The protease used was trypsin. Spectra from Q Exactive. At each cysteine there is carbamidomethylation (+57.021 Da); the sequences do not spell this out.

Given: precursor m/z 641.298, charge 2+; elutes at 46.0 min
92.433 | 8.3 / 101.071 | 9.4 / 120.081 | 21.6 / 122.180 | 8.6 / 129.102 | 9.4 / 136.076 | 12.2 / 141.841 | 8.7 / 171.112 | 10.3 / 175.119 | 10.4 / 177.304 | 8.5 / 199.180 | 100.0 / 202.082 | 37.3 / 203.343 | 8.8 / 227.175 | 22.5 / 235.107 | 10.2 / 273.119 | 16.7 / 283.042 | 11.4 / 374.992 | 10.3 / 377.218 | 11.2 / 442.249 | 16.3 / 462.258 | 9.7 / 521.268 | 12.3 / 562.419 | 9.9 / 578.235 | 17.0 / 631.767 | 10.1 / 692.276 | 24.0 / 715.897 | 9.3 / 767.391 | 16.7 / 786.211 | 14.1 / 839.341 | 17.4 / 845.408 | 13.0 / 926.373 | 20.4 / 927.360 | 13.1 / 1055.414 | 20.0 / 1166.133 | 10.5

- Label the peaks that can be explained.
  * 120.081 = imm(F)
* 175.119 = y1
* 199.180 = a2
* 227.175 = b2
* 235.107 = int SF
* 578.235 = y4
* 692.276 = y5
* 839.341 = y6
* 926.373 = y7
* 1055.414 = y8

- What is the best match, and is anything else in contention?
  #1 LIESFNCNER (very high)

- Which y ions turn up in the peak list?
  y1, y4, y5, y6, y7 and y8.